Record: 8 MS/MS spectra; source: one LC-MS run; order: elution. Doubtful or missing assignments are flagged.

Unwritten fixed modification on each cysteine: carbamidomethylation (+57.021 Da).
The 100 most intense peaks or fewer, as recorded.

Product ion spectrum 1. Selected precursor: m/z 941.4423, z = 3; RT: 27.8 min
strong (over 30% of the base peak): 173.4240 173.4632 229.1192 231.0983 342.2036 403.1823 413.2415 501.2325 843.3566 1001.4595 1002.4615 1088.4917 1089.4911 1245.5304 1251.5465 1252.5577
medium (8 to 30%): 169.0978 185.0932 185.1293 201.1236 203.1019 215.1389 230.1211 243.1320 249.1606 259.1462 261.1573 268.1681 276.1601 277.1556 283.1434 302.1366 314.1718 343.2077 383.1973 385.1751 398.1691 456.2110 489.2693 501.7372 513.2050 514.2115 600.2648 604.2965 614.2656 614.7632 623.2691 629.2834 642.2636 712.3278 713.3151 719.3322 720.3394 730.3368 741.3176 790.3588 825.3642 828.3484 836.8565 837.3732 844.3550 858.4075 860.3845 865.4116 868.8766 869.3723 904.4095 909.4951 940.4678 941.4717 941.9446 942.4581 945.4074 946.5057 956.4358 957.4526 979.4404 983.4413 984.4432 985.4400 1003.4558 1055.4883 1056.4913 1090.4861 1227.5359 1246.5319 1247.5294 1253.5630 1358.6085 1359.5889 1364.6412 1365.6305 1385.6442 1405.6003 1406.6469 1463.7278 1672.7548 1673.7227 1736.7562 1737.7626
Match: TEATPETQGSNELVIYSPNADDEVNK selected as M+1
Est. probability: 0.99
Theoretical neutral mass: 2820.2937 Da
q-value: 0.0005
Protein match: ABC transporter, solute-binding protein (HMPREF0397_0709, D5RBX4)
Ion assignments: a2+ 203.1019 | b2+ 231.0983 | y2+ 261.1573 | internal-PNA 283.1434 | b3+ 302.1366 | internal-ELV 342.2036 | internal-ELV iso1 343.2077 | b4-H2O+ 385.1751 | internal-PNAD 398.1691 | b4+ 403.1823 | internal-PETQ 456.2110 | y4+ 489.2693 | y9++ 501.2325 | y9++ iso1 501.7372 | internal-PETQGS 600.2648 | y5+ 604.2965 | b6+ 629.2834 | b7-H2O+ 712.3278 | y6+ 719.3322 | y6+ iso1 720.3394 | b7+ 730.3368 | y7+ 790.3588 | y8+ 904.4095 | y9-H2O+ 983.4413 | b10-H2O+ 984.4432 | b10-H2O+ iso1 985.4400 | y9+ 1001.4595 | y9+ iso1 1002.4615 | y10+ 1088.4917 | y10+ iso1 1089.4911 | y10+ iso2 1090.4861 | b12-H2O+ 1227.5359 | b12+ 1245.5304 | b12+ iso1 1246.5319 | b12+ iso2 1247.5294 | y11+ 1251.5465 | y11+ iso1 1252.5577 | y11+ iso2 1253.5630 | b13+ 1358.6085 | y12+ 1364.6412 | y13+ 1463.7278

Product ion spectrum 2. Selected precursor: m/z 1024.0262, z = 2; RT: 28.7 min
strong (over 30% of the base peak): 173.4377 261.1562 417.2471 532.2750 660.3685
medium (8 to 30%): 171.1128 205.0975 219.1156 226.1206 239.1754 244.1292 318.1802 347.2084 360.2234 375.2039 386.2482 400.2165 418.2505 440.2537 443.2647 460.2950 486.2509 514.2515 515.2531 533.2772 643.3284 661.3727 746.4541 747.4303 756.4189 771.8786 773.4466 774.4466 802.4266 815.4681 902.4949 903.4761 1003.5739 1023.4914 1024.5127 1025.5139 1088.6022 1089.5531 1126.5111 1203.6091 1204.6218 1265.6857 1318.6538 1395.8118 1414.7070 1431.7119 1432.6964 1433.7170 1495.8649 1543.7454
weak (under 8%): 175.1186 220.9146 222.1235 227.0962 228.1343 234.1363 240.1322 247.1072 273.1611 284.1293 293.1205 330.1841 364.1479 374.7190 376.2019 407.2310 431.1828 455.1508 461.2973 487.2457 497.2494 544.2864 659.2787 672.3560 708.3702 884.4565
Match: GLFGLQNNDSVEIKN[Deamidated]GVNK
Est. probability: 0.99
Theoretical neutral mass: 2046.0382 Da
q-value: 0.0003
Protein match: Efflux transporter, RND family, MFP subunit (HMPREF0397_1743, D5REV8)
Ion assignments: b2+ 171.1128 | internal-FG 205.0975 | y2-NH3+ 244.1292 | y2+ 261.1562 | b3+ 318.1802 | a4+ 347.2084 | y3+ 360.2234 | b4+ 375.2039 | y4-NH3+ 400.2165 | y4+ 417.2471 | y4+ iso1 418.2505 | y5+ 532.2750 | y5+ iso1 533.2772 | y6+ 660.3685 | y6+ iso1 661.3727 | y7-NH3+ 756.4189 | y14-NH3++ 771.8786 | y7+ 773.4466 | y7+ iso1 774.4466 | y8+ 902.4949 | y10+ 1088.6022 | y11+ 1203.6091 | y11+ iso1 1204.6218 | y13+ 1431.7119

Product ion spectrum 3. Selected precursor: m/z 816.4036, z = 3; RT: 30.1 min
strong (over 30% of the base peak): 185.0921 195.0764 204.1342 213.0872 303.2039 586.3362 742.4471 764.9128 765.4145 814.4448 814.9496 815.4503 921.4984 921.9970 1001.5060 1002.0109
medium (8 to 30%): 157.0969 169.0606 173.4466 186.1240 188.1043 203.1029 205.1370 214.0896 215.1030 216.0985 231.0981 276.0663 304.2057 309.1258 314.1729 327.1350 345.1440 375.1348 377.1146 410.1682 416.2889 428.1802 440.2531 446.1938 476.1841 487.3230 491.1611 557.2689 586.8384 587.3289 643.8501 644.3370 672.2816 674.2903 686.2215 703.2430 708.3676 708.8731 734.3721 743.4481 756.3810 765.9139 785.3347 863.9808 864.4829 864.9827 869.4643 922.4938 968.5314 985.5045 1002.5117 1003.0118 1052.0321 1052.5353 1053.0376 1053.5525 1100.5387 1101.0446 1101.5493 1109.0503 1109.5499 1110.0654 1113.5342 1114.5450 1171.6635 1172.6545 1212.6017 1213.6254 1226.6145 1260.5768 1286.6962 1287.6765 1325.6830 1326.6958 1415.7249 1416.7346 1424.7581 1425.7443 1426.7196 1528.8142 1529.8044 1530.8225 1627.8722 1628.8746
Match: [Acetyl]-TSNTCDVVLEDCRIPASALVGK
Est. probability: 0.85
Theoretical neutral mass: 2446.1832 Da
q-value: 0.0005
Protein match: Acyl-CoA dehydrogenase, C-terminal domain protein (acdA, D5REL3)
Ion assignments: internal-VG 157.0969 | y2-H2O+ 186.1240 | internal-NT-CO 188.1043 | a2+ 203.1029 | y2+ 204.1342 | y2+ iso1 205.1370 | b2-H2O+ 213.0872 | b2-H2O+ iso1 214.0896 | internal-DV 215.1030 | internal-NT 216.0985 | b2+ 231.0981 | internal-CD 276.0663 | y3+ 303.2039 | y3+ iso1 304.2057 | internal-DVV 314.1729 | b3-H2O+ 327.1350 | b3+ 345.1440 | internal-CDV 375.1348 | internal-TCD 377.1146 | y4+ 416.2889 | b4-H2O+ 428.1802 | internal-PASAL 440.2531 | b4+ 446.1938 | internal-TCDV 476.1841 | y5+ 487.3230 | y11++ 586.3362 | y11++ iso1 586.8384 | y12++ 643.8501 | b6-H2O+ 703.2430 | y13++ 708.3676 | y13++ iso1 708.8731 | y8+ 742.4471 | y8+ iso1 743.4481 | y14++ 764.9128 | y14++ iso1 765.4145 | y14++ iso2 765.9139 | y15++ 814.4448 | y15++ iso1 814.9496 | y15++ iso2 815.4503 | y16++ 863.9808 | y16++ iso1 864.4829 | y16++ iso2 864.9827 | y17++ 921.4984 | y17++ iso1 921.9970 | y17++ iso2 922.4938 | y18++ 1001.5060 | y18++ iso1 1002.0109 | y18++ iso2 1002.5117 | y18++ iso3 1003.0118 | y19++ 1052.0321 | y19++ iso1 1052.5353 | y19++ iso2 1053.0376 | y20-NH3++ 1100.5387 | y20-NH3++ iso1 1101.0446 | y20-NH3++ iso2 1101.5493 | y20++ 1109.0503 | y20++ iso1 1109.5499 | b20-H2O++ 1113.5342 | y11+ 1171.6635 | y12+ 1286.6962 | y13+ 1415.7249 | y13+ iso1 1416.7346 | y14+ 1528.8142 | y14+ iso1 1529.8044 | y15+ 1627.8722 | y15+ iso1 1628.8746

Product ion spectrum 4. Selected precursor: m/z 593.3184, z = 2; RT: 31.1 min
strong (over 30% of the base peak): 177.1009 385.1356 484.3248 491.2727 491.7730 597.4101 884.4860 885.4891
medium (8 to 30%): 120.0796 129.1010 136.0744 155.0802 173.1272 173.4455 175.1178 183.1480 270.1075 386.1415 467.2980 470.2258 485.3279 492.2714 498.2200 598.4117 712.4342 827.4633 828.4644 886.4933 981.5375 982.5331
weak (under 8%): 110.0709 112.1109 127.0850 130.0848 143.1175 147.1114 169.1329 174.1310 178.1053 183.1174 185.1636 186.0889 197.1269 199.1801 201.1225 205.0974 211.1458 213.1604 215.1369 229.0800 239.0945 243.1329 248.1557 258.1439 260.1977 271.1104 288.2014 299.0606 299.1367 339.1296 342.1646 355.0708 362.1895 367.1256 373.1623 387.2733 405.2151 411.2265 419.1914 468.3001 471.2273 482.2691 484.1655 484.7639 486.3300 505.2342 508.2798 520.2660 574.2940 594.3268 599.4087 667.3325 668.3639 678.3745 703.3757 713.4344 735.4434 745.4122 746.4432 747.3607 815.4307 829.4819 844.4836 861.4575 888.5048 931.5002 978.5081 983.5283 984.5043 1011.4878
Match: GFPGDDIPVIR
Est. probability: 0.99
Theoretical neutral mass: 1184.6190 Da
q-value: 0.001
Protein match: Elongation factor Tu (tuf, Q8R603)
Ion assignments: imm. F 120.0796 | internal-PG 155.0802 | internal-PV-CO 169.1329 | y1+ 175.1178 | a2+ 177.1009 | a2+ iso1 178.1053 | internal-IP-CO 183.1480 | internal-VI-CO 185.1636 | internal-PV 197.1269 | b2+ 205.0974 | internal-IP 211.1458 | internal-VI 213.1604 | internal-PGD 270.1075 | internal-PGD iso1 271.1104 | y2+ 288.2014 | internal-PGDD 385.1356 | internal-PGDD iso1 386.1415 | y3+ 387.2733 | y4-NH3+ 467.2980 | y4-NH3+ iso1 468.3001 | y9-H2O++ 482.2691 | y4+ 484.3248 | y4+ iso1 485.3279 | y4+ iso2 486.3300 | y9++ 491.2727 | y9++ iso1 491.7730 | y9++ iso2 492.2714 | internal-PGDDI 498.2200 | y5+ 597.4101 | y5+ iso1 598.4117 | y6+ 712.4342 | y6+ iso1 713.4344 | y7+ 827.4633 | y7+ iso1 828.4644 | y8+ 884.4860 | y8+ iso1 885.4891 | y8+ iso2 886.4933 | y9+ 981.5375 | y9+ iso1 982.5331 | y9+ iso2 983.5283

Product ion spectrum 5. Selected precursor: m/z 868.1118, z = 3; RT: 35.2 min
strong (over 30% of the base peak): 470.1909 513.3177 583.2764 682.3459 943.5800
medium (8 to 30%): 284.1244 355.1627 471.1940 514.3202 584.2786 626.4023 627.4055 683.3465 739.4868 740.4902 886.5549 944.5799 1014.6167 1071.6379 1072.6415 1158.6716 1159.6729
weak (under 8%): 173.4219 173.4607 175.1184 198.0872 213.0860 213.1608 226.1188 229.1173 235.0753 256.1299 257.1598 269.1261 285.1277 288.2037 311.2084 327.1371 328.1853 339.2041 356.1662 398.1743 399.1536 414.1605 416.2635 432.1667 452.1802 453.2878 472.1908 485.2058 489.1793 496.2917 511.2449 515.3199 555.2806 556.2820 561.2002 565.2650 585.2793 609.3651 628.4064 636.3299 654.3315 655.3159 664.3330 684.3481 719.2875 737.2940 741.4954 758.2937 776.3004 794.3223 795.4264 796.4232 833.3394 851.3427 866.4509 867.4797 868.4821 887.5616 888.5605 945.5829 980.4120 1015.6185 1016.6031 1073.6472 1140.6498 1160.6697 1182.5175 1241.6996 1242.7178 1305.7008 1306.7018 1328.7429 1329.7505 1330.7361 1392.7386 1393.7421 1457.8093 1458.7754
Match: [Delta:H(2)C(2)]-AGEADLVIAGGTESM[Oxidation]SGAGFILPGAIR
Est. probability: 0.90
Theoretical neutral mass: 2601.3109 Da
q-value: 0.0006
Protein match: Acetyl-CoA C-acetyltransferase (atoB, D5RE94)
Ion assignments: y1+ 175.1184 | internal-LV 213.1608 | internal-PGA 226.1188 | internal-DL 229.1173 | internal-SM[Oxidation] 235.0753 | a3+ 256.1299 | y5++ 257.1598 | b3+ 284.1244 | b3+ iso1 285.1277 | y2+ 288.2037 | internal-LPGA 339.2041 | b4+ 355.1627 | b4+ iso1 356.1662 | y4+ 416.2635 | b5-H2O+ 452.1802 | b5+ 470.1909 | b5+ iso1 471.1940 | y5-NH3+ 496.2917 | y5+ 513.3177 | y5+ iso1 514.3202 | y5+ iso2 515.3199 | a6+ 555.2806 | a6+ iso1 556.2820 | b6-H2O+ 565.2650 | b6+ 583.2764 | b6+ iso1 584.2786 | b6+ iso2 585.2793 | y6+ 626.4023 | y6+ iso1 627.4055 | y6+ iso2 628.4064 | b7-H2O+ 664.3330 | b7+ 682.3459 | b7+ iso1 683.3465 | b7+ iso2 684.3481 | y7+ 739.4868 | y7+ iso1 740.4902 | y7+ iso2 741.4954 | b8+ 795.4264 | b8+ iso1 796.4232 | y8+ 886.5549 | y8+ iso1 887.5616 | y8+ iso2 888.5605 | y9+ 943.5800 | y9+ iso1 944.5799 | y9+ iso2 945.5829 | y10+ 1014.6167 | y10+ iso1 1015.6185 | y11+ 1071.6379 | y11+ iso1 1072.6415 | y11+ iso2 1073.6472 | y12-H2O+ 1140.6498 | y12+ 1158.6716 | y12+ iso1 1159.6729 | y12+ iso2 1160.6697 | y13-CH4SO+ 1241.6996 | y13+ 1305.7008 | y13+ iso1 1306.7018 | y14-CH4SO+ 1328.7429 | y14-CH4SO+ iso1 1329.7505 | y14+ 1392.7386 | y14+ iso1 1393.7421

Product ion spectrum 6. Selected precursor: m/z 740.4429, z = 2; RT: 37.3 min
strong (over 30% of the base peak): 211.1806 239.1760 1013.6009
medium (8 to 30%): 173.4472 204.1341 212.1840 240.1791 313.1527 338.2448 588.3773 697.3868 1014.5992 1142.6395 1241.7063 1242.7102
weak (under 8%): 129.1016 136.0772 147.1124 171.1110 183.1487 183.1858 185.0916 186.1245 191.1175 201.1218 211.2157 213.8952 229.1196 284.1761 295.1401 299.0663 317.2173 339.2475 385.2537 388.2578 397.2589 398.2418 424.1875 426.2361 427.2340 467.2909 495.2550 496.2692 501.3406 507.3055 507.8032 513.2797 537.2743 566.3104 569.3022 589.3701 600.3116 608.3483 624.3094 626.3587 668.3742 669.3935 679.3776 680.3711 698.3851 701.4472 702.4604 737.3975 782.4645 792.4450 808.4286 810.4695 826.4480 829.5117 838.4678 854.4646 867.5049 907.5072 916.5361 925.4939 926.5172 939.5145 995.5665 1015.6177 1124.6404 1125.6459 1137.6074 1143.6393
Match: [Delta:H(2)C(2)]-VLVEPSQLSLAIGK
Est. probability: 0.85
Theoretical neutral mass: 1478.8708 Da
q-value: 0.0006
Protein match: Transcription termination/antitermination protein NusA (nusA, D5RDJ3)
Ion assignments: y1-H2O+ 129.1016 | y1+ 147.1124 | internal-IG 171.1110 | internal-PS 185.0916 | y2-H2O+ 186.1245 | internal-LS 201.1218 | y2+ 204.1341 | a2+ 211.1806 | a2+ iso1 212.1840 | internal-VE 229.1196 | b2+ 239.1760 | b2+ iso1 240.1791 | internal-PSQ-H2O 295.1401 | internal-PSQ 313.1527 | y3+ 317.2173 | b3+ 338.2448 | b3+ iso1 339.2475 | y4+ 388.2578 | internal-PSQL 426.2361 | b4+ 467.2909 | y5+ 501.3406 | y10++ 507.3055 | y10++ iso1 507.8032 | y6+ 588.3773 | y13-NH3++ 669.3935 | y7+ 701.4472 | y8+ 829.5117 | y9+ 916.5361 | y10+ 1013.6009 | y10+ iso1 1014.5992 | y11-H2O+ 1124.6404 | y11-H2O+ iso1 1125.6459 | y11+ 1142.6395 | y11+ iso1 1143.6393 | y12+ 1241.7063 | y12+ iso1 1242.7102

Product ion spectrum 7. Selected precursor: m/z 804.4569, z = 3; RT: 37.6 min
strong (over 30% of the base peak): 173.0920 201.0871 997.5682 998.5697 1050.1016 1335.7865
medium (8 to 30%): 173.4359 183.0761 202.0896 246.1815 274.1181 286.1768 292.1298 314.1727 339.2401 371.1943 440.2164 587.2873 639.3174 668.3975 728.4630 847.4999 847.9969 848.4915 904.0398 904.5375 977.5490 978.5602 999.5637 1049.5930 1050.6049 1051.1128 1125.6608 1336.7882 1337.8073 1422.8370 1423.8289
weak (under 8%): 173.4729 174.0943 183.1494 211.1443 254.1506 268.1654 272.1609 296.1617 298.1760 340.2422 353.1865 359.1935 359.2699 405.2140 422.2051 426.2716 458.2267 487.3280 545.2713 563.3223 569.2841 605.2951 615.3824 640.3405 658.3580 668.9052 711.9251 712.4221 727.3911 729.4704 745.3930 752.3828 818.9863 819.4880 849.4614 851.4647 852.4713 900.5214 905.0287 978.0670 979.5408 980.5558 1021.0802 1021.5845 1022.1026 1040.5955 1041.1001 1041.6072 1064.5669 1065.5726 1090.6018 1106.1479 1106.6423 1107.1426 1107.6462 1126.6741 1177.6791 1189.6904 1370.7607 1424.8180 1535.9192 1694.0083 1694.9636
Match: [Acetyl]-SAIGSFLGTLSPLKPGDLGAQIVK
Est. probability: 0.90
Theoretical neutral mass: 2410.3472 Da
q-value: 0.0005
Protein match: Acetyl-CoA C-acetyltransferase (atoB, D5RE94)
Ion assignments: a2+ 173.0920 | a2+ iso1 174.0943 | b2-H2O+ 183.0761 | internal-PL-CO 183.1494 | b2+ 201.0871 | b2+ iso1 202.0896 | internal-PL 211.1443 | y2+ 246.1815 | internal-LGT-H2O 254.1506 | internal-LGT 272.1609 | internal-GSF-H2O 274.1181 | a3+ 286.1768 | internal-GSF 292.1298 | b3-H2O+ 296.1617 | internal-LSP 298.1760 | b3+ 314.1727 | internal-PLK 339.2401 | internal-PLK iso1 340.2422 | b4-H2O+ 353.1865 | internal-GTLS 359.1935 | y3+ 359.2699 | b4+ 371.1943 | internal-IGSF 405.2140 | internal-SPLK 426.2716 | b5-H2O+ 440.2164 | b5+ 458.2267 | y4+ 487.3280 | b6-H2O+ 587.2873 | b6+ 605.2951 | y6+ 615.3824 | y13++ 668.3975 | y13++ iso1 668.9052 | y14++ 711.9251 | y14++ iso1 712.4221 | y7+ 728.4630 | y7+ iso1 729.4704 | y16++ 818.9863 | y16++ iso1 819.4880 | y17++ 847.4999 | y17++ iso1 847.9969 | y17++ iso2 848.4915 | y9+ 900.5214 | y18++ 904.0398 | y18++ iso1 904.5375 | y10-H2O+ 979.5408 | y10+ 997.5682 | y10+ iso1 998.5697 | y20++ 1021.0802 | y20++ iso1 1021.5845 | y21-H2O++ 1040.5955 | y21-H2O++ iso1 1041.1001 | y21-H2O++ iso2 1041.6072 | y21++ 1049.5930 | y21++ iso1 1050.1016 | y21++ iso2 1050.6049 | y21++ iso3 1051.1128 | y22++ 1106.1479 | y22++ iso1 1106.6423 | y22++ iso2 1107.1426 | y22++ iso3 1107.6462 | y11+ 1125.6608 | y11+ iso1 1126.6741 | y13+ 1335.7865 | y13+ iso1 1336.7882 | y14+ 1422.8370 | y14+ iso1 1423.8289 | y15+ 1535.9192 | y17+ 1694.0083

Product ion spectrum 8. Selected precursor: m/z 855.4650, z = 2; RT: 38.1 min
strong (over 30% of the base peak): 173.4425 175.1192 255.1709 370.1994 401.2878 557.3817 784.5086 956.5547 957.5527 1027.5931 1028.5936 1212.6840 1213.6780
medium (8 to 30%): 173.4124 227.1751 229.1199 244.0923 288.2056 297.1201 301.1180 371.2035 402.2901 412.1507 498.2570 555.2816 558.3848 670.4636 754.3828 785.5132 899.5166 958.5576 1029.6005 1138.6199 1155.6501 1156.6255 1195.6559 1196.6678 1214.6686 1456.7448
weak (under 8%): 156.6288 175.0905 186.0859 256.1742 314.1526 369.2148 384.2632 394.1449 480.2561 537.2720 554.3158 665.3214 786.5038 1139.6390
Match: [Formyl]-LLDQGQAGDNIGVLLR
Est. probability: 0.75
Ion assignments: y1+ 175.1192 | internal-QG 186.0859 | a2+ 227.1751 | internal-LD 229.1199 | internal-DQ 244.0923 | b2+ 255.1709 | b2+ iso1 256.1742 | y2+ 288.2056 | internal-DQG 301.1180 | b3+ 370.1994 | b3+ iso1 371.2035 | y3-NH3+ 384.2632 | y3+ 401.2878 | y3+ iso1 402.2901 | b4+ 498.2570 | b5-H2O+ 537.2720 | b5+ 555.2816 | y5+ 557.3817 | y5+ iso1 558.3848 | b6-H2O+ 665.3214 | y6+ 670.4636 | b7+ 754.3828 | y7+ 784.5086 | y7+ iso1 785.5132 | y9+ 956.5547 | y9+ iso1 957.5527 | y9+ iso2 958.5576 | y10+ 1027.5931 | y10+ iso1 1028.5936 | y10+ iso2 1029.6005 | y11-NH3+ 1138.6199 | y11+ 1155.6501 | y12-NH3+ 1195.6559 | y12-NH3+ iso1 1196.6678 | y12+ 1212.6840 | y12+ iso1 1213.6780

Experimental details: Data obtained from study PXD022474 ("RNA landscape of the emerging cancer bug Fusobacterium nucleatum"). The biological source of the sample is Fusobacterium nucleatum subsp. nucleatum ATCC 23726. The study maps the RNA landscape of Fusobacterium nucleatum and tests the regulatory sRNA FoxI by proteomics. Total protein or outer membrane fractions were analysed from bacteria carrying an empty vector, a FoxI overexpression plasmid, or a plasmid expressing the mutant FoxI-3C, with a gel region of interest analysed. Recorded for this sample: strain: ATCC 23726. Protein digestion was performed with trypsin. The spectra come from Orbitrap Fusion, and fragmentation was by HCD.